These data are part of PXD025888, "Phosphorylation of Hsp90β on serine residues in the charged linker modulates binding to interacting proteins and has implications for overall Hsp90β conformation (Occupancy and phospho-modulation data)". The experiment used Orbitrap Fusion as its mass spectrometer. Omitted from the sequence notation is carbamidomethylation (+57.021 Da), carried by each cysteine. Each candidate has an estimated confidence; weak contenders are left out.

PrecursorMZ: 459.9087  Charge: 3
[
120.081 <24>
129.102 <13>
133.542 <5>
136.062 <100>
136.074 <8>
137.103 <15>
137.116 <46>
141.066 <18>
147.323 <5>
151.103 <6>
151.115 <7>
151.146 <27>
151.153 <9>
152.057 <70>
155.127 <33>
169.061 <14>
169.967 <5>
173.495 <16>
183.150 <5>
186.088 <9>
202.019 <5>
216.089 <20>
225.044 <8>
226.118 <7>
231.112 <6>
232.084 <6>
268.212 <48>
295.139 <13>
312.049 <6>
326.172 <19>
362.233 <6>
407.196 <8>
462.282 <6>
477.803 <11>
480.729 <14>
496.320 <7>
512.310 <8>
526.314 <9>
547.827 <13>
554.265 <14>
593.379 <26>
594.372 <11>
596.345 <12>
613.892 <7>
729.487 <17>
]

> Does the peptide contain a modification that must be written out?
Yes - phosphorylation on S4, a heavy SILAC label on K7 and a heavy SILAC label on K12.

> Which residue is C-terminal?
That is lysine (K).

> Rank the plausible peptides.
ANAS(ph)PQK(+8)PLDLK(+8)
How sure: almost certain

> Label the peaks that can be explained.
268.212 [y2] | 137.116 [y1-H2O] | 155.127 [y1] | 593.379 [y5] | 326.172 [internal-PLD] | 729.487 [y6] | 169.061 [b2-NH3] | 547.827 [y10-H3PO4++] | 477.803 [y8++] | 594.372 [y5 isotope] | 186.088 [b2] | 512.310 [y9-H3PO4++] | 496.320 [y4] | 362.233 [internal-PQK(+8)] | 462.282 [internal-K(+8)PLD]

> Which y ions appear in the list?
y1, y2, y4, y5, y6 and y8.